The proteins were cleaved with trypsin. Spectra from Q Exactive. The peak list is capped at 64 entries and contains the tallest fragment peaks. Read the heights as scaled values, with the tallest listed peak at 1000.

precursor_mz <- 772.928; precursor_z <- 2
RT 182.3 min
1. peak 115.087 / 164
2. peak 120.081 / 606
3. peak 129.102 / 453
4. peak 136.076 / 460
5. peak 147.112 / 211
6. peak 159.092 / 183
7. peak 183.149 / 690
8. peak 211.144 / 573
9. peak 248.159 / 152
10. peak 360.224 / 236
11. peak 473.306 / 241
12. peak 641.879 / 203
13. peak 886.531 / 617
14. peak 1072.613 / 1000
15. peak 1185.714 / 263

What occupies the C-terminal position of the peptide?
Lysine, written K.

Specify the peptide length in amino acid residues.
14 amino acid residues.

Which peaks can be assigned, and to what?
| m/z | ion |
|---|---|
| 147.112 | y1 |
| 360.224 | y4 |
| 473.306 | y5 |
| 886.531 | y9 |
| 1072.613 | y10 |
| 641.879 | y12²⁺ |
| 129.102 | y1-H2O |
| 183.149 | int(PL-CO) |
| 211.144 | int(PL) |
| 120.081 | imm. F |
| 159.092 | imm. W |

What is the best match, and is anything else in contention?
1. FDPLWNSLVIGGVK 99%

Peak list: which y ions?
y1, y4, y5, y9, y10 and y12.